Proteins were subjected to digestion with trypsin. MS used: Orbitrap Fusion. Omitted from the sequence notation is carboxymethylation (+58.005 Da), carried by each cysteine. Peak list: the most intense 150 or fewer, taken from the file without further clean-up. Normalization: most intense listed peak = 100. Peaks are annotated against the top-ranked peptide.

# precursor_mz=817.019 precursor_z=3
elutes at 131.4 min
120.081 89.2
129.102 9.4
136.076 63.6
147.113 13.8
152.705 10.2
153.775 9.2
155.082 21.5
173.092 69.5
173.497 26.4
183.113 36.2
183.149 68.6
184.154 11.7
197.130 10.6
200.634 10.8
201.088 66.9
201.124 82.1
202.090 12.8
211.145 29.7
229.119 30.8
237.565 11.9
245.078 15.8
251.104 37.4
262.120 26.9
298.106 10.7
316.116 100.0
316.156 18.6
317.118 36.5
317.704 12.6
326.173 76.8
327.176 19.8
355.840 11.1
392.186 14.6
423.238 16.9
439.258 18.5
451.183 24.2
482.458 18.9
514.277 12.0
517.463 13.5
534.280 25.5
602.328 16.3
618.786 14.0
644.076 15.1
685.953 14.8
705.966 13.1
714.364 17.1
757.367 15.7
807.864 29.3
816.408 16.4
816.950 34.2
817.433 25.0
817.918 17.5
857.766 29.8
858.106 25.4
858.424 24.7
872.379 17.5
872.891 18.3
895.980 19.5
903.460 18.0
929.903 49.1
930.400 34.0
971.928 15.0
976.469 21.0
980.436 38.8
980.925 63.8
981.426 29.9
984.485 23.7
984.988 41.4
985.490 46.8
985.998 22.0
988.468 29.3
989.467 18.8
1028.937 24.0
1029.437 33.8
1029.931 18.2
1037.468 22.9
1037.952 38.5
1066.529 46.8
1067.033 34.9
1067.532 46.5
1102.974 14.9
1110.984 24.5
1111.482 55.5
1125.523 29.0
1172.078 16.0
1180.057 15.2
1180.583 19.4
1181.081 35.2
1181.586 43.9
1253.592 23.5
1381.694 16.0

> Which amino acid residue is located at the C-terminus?
R, that is, arginine.

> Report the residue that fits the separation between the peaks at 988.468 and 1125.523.
Gap of 137.055 observed, consistent with residue mass 137.059 for histidine (H).

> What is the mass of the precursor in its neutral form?
From (m/z − 1.00728) × 3 we get 2448.035 Da.

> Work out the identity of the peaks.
{"423.238": "y3 +FTR", "714.364": "y5 +YQ", "988.468": "y7 +CL", "1125.523": "y8 +H", "1253.592": "y9 +Q", "807.864": "y12 2+ +CSI", "872.379": "y13 2+ +E", "929.903": "y14 2+ +D", "980.436": "y15 2+ +T", "1110.984": "y17 2+ +FN", "229.119": "b2 +EV", "534.280": "y4-NH3", "618.786": "y9-NH3 2+", "971.928": "y15-NH3 2+", "1028.937": "y16-NH3 2+", "201.124": "a2", "120.081": "F immonium", "136.076": "Y immonium", "930.400": "y14 2+ M+1", "989.467": "y7 M+1", "1029.437": "y16-NH3 2+ M+1", "1029.931": "y16-NH3 2+ M+2", "1111.482": "y17 2+ M+1"}

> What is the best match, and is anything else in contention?
EVFNTDECSIQHCLYQFTR (99%)

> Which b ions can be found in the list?
b2.

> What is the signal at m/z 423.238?
mz=423.238; ion=y3; description=the last 3 residues (FTR), charge 1+

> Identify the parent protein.
Ubiquitin carboxyl-terminal hydrolase 16 (USP16, Q9Y5T5), residues 624 to 642.

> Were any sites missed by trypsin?
No site was missed.